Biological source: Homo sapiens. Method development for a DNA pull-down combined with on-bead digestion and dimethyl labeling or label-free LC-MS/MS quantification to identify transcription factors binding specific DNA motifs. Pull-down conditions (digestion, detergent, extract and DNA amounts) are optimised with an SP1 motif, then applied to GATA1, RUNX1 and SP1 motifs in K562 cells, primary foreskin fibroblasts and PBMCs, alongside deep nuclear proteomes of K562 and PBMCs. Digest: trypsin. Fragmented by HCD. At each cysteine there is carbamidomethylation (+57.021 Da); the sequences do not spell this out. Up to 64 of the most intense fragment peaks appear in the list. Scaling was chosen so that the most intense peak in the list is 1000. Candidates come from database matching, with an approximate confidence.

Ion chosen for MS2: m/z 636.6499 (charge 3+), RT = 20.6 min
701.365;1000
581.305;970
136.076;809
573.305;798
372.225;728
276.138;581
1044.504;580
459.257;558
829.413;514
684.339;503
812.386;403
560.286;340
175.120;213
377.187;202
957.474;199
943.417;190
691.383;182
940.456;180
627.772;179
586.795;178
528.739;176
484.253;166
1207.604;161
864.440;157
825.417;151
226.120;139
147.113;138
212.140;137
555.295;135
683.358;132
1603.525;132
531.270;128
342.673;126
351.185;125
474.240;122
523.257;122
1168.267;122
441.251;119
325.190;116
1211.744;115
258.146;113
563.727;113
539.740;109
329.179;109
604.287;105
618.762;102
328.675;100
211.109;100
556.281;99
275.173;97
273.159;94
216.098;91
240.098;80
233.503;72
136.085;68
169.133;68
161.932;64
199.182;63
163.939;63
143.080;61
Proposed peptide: M(ox)KTPVQYSQQQNSPQK (99%)
Mods: oxidation on M1 | Calculated monoisotopic mass: 1906.9207 Da | Error: +3.7 ppm | Backbone bonds with an ion: 13 of 15 | Protein match: Proliferation marker protein Ki-67 (MKI67, P46013) | Residues: 345-360 | Species: Homo sapiens | Neutral mass: 1906.928 Da | Stretches of unproven order: M1-K2, Q11-N12
Explained peaks:
ion	m/z
imm(Y)	136.076
y1	147.113
b2-CH4SO	212.140
int SQ	216.098
int PQ	226.120
y2-NH3	258.146
y2	275.173
b2	276.138
int PVQ	325.190
b6-NH3 2+	342.673
b6 2+	351.185
y3	372.225
b3	377.187
y4-H2O	441.251
y4	459.257
b4	474.240
b5-H2O	555.295
b5-NH3	556.281
b5	573.305
b10 2+	604.287
b6-H2O	683.358
b6-NH3	684.339
b6	701.365
y7-NH3	812.386
y7	829.413
b7	864.440
y8-NH3	940.456
y8	957.474
y9	1044.504